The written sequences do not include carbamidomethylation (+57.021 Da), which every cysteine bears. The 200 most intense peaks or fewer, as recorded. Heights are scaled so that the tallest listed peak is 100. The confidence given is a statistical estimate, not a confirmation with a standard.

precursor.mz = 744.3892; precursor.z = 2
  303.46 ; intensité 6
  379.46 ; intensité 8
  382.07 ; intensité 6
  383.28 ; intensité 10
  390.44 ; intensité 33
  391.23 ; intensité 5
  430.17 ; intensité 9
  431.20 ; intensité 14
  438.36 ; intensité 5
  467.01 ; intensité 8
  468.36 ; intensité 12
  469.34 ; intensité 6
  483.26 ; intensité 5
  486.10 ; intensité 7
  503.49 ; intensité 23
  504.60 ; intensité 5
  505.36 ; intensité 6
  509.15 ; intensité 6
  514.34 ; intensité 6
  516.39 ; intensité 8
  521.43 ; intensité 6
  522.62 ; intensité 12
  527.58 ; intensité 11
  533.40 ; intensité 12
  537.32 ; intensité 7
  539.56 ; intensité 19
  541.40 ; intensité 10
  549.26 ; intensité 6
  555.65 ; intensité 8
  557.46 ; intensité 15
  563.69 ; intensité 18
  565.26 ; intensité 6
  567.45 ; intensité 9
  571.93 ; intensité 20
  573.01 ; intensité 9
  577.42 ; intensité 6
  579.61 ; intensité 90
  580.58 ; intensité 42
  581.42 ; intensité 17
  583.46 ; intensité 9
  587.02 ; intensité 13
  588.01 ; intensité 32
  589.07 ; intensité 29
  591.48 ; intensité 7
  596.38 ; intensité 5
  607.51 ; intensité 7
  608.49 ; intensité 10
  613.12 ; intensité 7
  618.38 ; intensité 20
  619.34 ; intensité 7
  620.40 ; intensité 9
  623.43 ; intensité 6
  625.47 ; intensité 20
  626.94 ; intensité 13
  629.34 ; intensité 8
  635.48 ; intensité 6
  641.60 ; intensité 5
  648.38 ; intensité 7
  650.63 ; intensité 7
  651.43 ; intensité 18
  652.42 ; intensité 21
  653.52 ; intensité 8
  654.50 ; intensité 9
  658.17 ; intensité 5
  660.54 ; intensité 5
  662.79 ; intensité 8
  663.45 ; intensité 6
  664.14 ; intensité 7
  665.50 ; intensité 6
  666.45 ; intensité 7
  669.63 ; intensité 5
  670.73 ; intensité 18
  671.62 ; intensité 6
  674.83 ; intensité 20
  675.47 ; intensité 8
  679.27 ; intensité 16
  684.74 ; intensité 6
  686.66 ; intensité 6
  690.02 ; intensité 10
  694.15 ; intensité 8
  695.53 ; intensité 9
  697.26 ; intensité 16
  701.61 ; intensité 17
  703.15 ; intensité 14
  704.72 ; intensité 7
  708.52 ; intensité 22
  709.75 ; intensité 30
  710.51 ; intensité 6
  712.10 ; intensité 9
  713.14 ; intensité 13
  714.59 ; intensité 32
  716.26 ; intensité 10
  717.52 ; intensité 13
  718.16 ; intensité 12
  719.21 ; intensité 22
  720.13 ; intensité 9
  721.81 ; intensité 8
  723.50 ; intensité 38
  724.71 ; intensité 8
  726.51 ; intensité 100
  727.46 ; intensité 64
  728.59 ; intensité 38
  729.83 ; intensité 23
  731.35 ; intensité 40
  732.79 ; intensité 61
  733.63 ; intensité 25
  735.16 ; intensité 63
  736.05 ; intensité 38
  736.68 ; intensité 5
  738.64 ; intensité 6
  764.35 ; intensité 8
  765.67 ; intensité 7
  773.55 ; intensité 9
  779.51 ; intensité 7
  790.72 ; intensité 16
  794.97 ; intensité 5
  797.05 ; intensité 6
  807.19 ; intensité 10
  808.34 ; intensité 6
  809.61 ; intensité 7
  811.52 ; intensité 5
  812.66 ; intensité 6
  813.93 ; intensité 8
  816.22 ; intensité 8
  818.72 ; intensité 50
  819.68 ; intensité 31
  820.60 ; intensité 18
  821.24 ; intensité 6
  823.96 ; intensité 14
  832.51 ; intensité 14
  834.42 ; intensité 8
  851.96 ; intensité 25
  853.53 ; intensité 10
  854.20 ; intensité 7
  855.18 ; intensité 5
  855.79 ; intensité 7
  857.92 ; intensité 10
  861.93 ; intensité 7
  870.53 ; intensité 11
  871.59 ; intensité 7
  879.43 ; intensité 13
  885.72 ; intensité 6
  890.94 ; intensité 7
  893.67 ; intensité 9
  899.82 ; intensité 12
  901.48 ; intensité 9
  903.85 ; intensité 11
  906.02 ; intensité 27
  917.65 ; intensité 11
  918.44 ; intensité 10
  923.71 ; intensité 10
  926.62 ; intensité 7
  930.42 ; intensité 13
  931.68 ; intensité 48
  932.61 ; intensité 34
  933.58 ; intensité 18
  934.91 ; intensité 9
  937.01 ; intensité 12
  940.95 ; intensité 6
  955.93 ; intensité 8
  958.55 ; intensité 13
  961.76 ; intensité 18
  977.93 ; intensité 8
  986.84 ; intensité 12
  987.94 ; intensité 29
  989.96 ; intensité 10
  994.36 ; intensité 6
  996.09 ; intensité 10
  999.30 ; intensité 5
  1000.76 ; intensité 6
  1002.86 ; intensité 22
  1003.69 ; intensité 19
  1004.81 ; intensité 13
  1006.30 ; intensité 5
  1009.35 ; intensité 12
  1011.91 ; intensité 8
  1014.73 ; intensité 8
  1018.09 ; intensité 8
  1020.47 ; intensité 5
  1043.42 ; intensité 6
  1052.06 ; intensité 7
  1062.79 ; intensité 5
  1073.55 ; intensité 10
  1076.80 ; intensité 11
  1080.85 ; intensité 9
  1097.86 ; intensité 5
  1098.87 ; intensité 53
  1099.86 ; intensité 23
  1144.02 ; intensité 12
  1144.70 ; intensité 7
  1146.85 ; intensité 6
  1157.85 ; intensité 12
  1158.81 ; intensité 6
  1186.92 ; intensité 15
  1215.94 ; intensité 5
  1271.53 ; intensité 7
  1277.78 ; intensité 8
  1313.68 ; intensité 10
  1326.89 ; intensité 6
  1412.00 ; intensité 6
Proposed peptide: SVEGLALAEDISQR [0.99]
PTMs: none
Molecular formula: C62H106N18O24
Theoretical neutral mass: 1486.7627 Da
Error: +0.7 ppm
Matched intensity: 18%
Cleavages seen: 7 of 13
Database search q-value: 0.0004
Precursor neutral mass: 1486.764 Da
Residues whose order the peaks leave open: S1-L5, A8-E9, Q13-R14
Explained peaks: 735.16 [parent-18^2+], 1098.87 [b11], 818.72 [y7], 931.68 [y8], 932.61 [y8 isotope], 390.44 [y3], 819.68 [y7 isotope], 503.49 [y4], 1099.86 [b11 isotope], 1002.86 [y9], 618.38 [y5], 539.56 [b6-18], 670.73 [b7], 557.46 [b6], 870.53 [b9], 1080.85 [b11-18], 871.59 [b9 isotope], 619.34 [y5 isotope], 671.62 [b7 isotope], 303.46 [y2], 1097.86 [y10-18], 504.60 [y4 isotope]

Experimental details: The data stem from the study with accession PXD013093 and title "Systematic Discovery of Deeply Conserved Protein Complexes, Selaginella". The origin of the sample is Selaginella moellendorffii. Sample conditions: run type: fraction series; material: green tissue; extract: native protein extract, size exclusion chromatography; fraction: SEC fraction 33. Proteolysis was carried out with trypsin. The mass spectrometer was Orbitrap Fusion Lumos. Low-resolution MS/MS; allow 0.5 m/z on fragment masses.